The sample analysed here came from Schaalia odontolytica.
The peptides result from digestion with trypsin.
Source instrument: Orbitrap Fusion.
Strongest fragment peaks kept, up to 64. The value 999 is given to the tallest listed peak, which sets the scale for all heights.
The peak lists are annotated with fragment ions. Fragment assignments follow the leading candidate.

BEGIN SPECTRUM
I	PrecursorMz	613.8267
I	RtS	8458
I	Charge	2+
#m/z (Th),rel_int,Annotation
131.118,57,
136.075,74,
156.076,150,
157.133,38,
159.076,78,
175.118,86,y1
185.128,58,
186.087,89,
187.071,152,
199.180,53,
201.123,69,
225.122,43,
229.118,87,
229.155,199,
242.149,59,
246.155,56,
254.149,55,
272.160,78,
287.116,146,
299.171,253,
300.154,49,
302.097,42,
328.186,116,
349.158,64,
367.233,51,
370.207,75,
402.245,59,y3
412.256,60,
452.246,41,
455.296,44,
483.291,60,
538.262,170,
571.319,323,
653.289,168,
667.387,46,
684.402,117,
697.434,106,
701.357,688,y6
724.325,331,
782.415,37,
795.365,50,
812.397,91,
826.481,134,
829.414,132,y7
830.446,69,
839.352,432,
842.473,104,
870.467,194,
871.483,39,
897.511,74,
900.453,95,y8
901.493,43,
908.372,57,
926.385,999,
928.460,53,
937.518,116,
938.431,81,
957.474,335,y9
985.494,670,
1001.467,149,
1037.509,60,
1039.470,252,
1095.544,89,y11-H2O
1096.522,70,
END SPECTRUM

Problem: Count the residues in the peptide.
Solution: Its length is 12 residues.

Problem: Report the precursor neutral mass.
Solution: Taking the proton mass 1.00728 off the m/z and then multiplying by 2 gives 1225.639 Da.

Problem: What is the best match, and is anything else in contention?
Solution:
1. LGVGAQPSDQVR - high, 99%